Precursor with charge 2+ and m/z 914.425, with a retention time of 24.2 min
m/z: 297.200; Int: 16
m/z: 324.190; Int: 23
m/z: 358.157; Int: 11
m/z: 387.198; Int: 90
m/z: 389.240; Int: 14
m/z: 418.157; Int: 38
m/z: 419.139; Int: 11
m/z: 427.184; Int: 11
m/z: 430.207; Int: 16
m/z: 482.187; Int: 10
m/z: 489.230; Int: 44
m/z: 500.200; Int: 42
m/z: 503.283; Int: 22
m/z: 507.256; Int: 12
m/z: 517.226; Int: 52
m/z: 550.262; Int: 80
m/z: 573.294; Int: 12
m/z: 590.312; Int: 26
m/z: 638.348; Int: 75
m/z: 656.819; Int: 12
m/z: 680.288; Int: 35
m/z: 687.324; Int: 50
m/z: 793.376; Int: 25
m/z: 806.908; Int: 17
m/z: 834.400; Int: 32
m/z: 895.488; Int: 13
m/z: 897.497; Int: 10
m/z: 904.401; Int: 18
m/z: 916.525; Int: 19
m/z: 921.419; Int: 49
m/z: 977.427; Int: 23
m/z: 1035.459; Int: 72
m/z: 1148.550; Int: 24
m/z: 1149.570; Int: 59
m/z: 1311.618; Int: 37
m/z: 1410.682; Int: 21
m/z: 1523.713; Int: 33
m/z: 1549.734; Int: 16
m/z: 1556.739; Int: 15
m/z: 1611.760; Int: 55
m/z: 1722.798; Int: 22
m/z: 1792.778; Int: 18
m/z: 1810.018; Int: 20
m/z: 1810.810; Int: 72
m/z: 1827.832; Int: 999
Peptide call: SESNVYLNSFHYPDR
Chance of being right: 99%
Other candidates: none
Elemental formula: C81H114N22O27
Calculated monoisotopic mass: 1826.8224 Da
Bond coverage: 10 of 14
Source protein: Pleckstrin homology-like domain family B member 2 (Phldb2, Q8K1N2)
Protein positions: 976-990
Organism: Mus musculus
Measured neutral mass: 1826.835 Da
Order taken from the database: S1-E2, S3-N4, P13-R15
Peak annotations:
ion	m/z
y3	387.198
b4	418.157
a5	489.230
b5-NH3	500.200
b5	517.226
y4	550.262
b6	680.288
y5	687.324
b7	793.376
y6	834.400
y7-NH3	904.401
y7	921.419
b9-NH3	977.427
y8	1035.459
y9	1148.550
y10	1311.618
y11	1410.682
y13	1611.760
y14-H2O	1722.798
parent	1827.832

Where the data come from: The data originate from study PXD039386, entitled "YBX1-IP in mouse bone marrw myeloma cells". The analysed material came from Mus musculus. Recorded for this sample: material: bone marrow myeloma cells; treatment: immunoprecipitation with anti-YBX1 antibody; extract: YBX1 immunoprecipitate, in-gel trypsin digest. Protein digestion was performed with trypsin. Acquisition details: instrument Q Exactive HF, fragmentation CID.